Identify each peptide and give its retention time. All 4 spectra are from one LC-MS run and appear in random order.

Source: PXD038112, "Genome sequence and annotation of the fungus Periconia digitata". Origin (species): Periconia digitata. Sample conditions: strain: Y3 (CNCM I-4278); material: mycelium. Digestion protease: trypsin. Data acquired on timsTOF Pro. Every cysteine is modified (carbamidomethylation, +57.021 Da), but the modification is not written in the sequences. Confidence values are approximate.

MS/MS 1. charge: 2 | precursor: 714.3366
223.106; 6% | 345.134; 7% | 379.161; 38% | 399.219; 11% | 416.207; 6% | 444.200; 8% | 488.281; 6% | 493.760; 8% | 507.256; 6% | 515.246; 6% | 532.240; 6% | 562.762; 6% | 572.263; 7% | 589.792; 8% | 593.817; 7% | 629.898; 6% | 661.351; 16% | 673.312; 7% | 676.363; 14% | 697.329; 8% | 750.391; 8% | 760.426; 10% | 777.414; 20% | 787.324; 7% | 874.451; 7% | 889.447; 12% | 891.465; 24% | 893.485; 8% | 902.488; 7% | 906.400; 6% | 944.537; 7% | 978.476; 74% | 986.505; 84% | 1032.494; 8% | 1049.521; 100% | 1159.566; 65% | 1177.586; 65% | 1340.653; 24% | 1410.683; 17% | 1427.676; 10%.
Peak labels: 676.363 (y6); 777.414 (y7); 891.465 (y8); 978.476 (y9); 1049.521 (y10); 1177.586 (y11); 1340.653 (y12); 379.161 (b3); 874.451 (y8-NH3); 1032.494 (y10-NH3); 1159.566 (y11-H2O); 223.106 (a2); 1427.676 (p)
Candidate: SYQASNTAVEMVK 99%
Elution time: 17.7 minutes

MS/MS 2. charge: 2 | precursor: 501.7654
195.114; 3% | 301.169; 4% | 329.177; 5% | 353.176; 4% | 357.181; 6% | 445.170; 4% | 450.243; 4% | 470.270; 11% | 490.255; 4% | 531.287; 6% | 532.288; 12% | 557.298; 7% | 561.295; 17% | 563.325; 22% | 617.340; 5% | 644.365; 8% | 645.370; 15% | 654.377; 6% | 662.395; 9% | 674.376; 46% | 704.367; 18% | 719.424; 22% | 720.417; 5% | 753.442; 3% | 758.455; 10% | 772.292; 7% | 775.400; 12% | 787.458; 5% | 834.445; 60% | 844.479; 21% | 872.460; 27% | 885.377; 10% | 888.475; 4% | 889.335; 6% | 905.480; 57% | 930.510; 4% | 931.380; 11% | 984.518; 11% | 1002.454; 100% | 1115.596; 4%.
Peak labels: 450.243 (y3); 563.325 (y4); 662.395 (y5); 719.424 (y6); 834.445 (y7); 905.480 (y8); 645.370 (y5-NH3)
Candidate: PADGVLQFR 99%
Elution time: 23.9 minutes

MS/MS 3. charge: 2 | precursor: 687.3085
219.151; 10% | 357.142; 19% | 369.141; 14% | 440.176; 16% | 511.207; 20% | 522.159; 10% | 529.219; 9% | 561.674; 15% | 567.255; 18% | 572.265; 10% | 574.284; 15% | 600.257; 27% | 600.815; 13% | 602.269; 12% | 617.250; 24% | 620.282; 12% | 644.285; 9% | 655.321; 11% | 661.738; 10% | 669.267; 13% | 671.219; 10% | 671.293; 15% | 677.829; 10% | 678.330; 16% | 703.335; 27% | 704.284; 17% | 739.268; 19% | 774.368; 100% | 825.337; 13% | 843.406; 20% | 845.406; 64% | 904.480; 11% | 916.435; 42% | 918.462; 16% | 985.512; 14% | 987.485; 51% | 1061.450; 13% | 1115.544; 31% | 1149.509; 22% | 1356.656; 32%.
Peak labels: 574.284 (y5); 703.335 (y6); 774.368 (y7); 845.406 (y8); 916.435 (y9); 987.485 (y10); 1115.544 (y11); 529.219 (b5); 600.257 (b6); 671.293 (b7); 369.141 (b3-H2O); 440.176 (b4-H2O); 511.207 (b5-H2O); 572.265 (a6)
Candidate: EEQAAAAEAEAQR 99%
Elution time: 10.3 minutes

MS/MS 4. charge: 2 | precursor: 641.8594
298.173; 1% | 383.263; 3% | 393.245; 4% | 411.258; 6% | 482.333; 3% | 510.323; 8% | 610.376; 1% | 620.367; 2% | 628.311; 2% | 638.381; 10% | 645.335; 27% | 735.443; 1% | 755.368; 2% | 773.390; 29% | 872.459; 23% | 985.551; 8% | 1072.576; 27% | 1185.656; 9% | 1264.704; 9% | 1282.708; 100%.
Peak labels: 645.335 (y5); 773.390 (y6); 872.459 (y7); 985.551 (y8); 1072.576 (y9); 1185.656 (y10); 298.173 (b3); 411.258 (b4); 510.323 (b5); 638.381 (b6); 735.443 (b7); 628.311 (y5-NH3); 393.245 (b4-H2O); 620.367 (b6-H2O); 383.263 (a4); 482.333 (a5); 1282.708 (p)
Candidate: PLSLVQPEMLR 99%
Elution time: 32.2 minutes